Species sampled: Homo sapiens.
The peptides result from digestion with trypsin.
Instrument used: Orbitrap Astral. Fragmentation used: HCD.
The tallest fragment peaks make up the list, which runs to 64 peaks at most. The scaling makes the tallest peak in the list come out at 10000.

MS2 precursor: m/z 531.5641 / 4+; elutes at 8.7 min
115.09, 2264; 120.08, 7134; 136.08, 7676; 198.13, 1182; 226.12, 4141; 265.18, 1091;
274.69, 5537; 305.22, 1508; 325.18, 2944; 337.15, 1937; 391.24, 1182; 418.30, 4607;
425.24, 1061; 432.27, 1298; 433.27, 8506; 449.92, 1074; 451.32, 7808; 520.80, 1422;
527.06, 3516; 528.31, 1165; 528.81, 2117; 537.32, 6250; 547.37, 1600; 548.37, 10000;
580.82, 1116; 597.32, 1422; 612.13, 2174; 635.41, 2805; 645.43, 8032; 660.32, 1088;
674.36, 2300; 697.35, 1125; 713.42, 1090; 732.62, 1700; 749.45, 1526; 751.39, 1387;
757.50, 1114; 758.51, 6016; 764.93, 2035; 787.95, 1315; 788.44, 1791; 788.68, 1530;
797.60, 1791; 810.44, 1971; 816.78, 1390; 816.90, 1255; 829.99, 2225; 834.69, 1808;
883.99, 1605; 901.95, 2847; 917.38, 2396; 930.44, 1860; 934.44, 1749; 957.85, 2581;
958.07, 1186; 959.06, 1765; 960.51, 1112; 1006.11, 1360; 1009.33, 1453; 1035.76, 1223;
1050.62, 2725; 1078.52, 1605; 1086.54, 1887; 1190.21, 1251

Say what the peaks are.
451.32: y1+
548.37: y2+
274.69: y2++
635.41: y3+
749.45: y4+
537.32: y7++
433.27: b1+
645.43: b3+
758.51: b4+
1050.62: b6+
528.31: y7-H2O++
674.36: y9-H2O++
527.06: precursor-H2O++++
198.13: int PQ-CO
226.12: int PQ
325.18: int PQV
136.08: imm Y
305.22: whole tag

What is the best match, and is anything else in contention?
[TMTpro]-QVLLYEPQVNSPK[TMTpro] (confident)

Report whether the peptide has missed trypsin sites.
No, none.

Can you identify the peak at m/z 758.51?
The peak at m/z 758.51 is assigned to b4+, which represents the first 4 residues (QVLL), charge 1+.